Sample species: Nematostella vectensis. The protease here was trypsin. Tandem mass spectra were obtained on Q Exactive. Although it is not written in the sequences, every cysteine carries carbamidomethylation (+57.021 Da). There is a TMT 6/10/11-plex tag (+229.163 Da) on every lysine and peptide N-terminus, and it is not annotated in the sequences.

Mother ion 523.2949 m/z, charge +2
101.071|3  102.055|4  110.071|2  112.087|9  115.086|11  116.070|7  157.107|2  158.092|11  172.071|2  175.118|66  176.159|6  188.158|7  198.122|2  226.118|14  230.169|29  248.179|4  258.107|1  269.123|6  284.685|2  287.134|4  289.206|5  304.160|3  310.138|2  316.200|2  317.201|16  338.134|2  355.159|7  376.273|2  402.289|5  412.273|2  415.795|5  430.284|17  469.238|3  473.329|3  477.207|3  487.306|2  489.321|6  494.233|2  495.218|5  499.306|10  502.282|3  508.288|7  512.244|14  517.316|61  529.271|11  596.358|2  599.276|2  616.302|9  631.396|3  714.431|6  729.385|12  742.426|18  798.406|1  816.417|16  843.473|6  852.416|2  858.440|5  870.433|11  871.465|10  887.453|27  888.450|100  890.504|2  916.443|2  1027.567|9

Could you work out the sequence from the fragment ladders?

Converting the precursor at m/z 523.2949 (2+) to neutral mass gives 1044.575 Da.

We read the y series from the C-terminus, starting from water plus a proton (19.018):
y1 175.118: +156.100 = R
y2 304.160: +129.042 = E
y4 529.271: +225.111 = a gap that could be P + Q
y5 616.302: +87.031 = S
y6 729.385: +113.083 = L/I
Final y -> MH+: 316.20 = S with the terminal +229.16

b series, read from the N-terminus, starting from a proton (1.007):
b1 317.201: +316.194 = S with the terminal +229.16
b2 430.284: +113.083 = L/I
b3 517.316: +87.032 = S
b5 742.426: +225.110 = a gap that could be P + Q
b6 871.465: +129.039 = E
Taking water and the last b ion from MH+ leaves 156.11 = R

So far the sequence reads SLS[225.110 Da]ER, with masses in place of the unread parts. Mass does not tell L from I, so L stands for either.

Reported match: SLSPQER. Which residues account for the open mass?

Gap 225.110 -> PQ (225.111)
The peptide's calculated mass is 1044.577 Da.

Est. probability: 99%
Peak identities:
- Imm-Q, 101.071
- Imm-E, 102.055
- Imm-R-NH3, 112.087
- y1-H2O, 157.107
- y1-NH3, 158.092
- y1, 175.118
- int(PQ-CO), 198.122
- int(PQ), 226.118
- whole tag, 230.169
- int(QE), 258.107
- y2-NH3, 287.134
- a1, 289.206
- y2, 304.160
- b1, 317.201
- int(PQE), 355.159
- a2, 402.289
- b2-H2O, 412.273
- b2, 430.284
- a3, 489.321
- b3-H2O, 499.306
- y4-NH3, 512.244
- b3, 517.316
- y4, 529.271
- b4-H2O, 596.358
- y5-NH3, 599.276
- y5, 616.302
- a5, 714.431
- y6, 729.385
- b5, 742.426
- a6, 843.473
- b6, 871.465